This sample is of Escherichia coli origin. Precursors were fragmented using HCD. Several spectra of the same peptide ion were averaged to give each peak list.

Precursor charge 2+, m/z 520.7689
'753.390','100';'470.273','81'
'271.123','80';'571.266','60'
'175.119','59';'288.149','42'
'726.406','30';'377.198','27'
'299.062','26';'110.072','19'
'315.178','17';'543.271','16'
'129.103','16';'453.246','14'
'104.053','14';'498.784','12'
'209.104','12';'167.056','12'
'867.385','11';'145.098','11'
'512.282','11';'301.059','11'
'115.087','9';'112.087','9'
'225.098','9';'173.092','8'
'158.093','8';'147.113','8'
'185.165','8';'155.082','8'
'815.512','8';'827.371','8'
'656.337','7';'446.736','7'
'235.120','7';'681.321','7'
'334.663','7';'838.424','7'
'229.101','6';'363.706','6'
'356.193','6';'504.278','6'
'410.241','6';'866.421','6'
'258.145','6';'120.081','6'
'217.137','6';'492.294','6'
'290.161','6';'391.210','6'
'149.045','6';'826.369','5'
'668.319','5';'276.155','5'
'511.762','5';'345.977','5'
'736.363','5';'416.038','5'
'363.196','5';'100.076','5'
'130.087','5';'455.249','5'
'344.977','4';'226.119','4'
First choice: MRPGEPPTR
Chance of being right: 99%
Close rivals: none found
Modified residues: none | Chemical formula: C43H73N15O13S | Calculated mass: 1039.5233 Da | Cleavages seen: 6 of 8 | Organism: Escherichia coli
Ions assigned: y1 at 175.119; y4 at 470.273; y6 at 656.337; y7 at 753.390; y7++ at 377.198; y8++ at 455.249; b2 at 288.149; b5 at 571.266; b6 at 668.319; b6++ at 334.663; b8 at 866.421; y1-NH3 at 158.093; y3-NH3 at 356.193; y4-NH3 at 453.246; y7-NH3 at 736.363; y8-NH3++ at 446.736; b2-NH3 at 271.123; a5 at 543.271; a8 at 838.424; parent-H2O++ at 511.762; PG internal at 155.082; immonium M at 104.053; immonium R-NH3 at 112.087